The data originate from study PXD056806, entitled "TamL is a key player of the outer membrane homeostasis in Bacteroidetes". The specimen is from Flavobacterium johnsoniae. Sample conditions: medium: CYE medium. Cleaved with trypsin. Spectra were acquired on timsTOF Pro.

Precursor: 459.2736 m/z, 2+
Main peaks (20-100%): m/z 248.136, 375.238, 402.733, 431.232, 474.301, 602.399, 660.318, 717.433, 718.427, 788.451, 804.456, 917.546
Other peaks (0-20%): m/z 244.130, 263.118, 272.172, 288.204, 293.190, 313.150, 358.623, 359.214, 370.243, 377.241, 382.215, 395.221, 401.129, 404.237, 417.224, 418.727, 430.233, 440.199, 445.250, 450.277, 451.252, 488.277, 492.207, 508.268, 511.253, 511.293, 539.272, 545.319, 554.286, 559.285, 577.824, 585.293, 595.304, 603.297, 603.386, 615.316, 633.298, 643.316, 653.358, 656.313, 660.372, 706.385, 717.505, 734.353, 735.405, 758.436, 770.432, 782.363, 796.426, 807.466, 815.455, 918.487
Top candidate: ISDKVSLR
Chance of being right: 99%
Molecular formula: C39H72N12O13; Share of listed intensity explained: 45%; Backbone bonds with an ion: 6 of 7; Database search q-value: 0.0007; Precursor neutral mass: 916.533 Da
Assigned peaks:
y(2): 288.204
y(3): 375.238
y(4): 474.301
y(5): 602.399
y(6): 717.433
y(6)^2+: 359.214
y(7): 804.456
y(7)^2+: 402.733
y(5)-NH3^2+: 293.190
precursor-H2O^2+: 450.277
precursor: 917.546
int SDKV: 430.233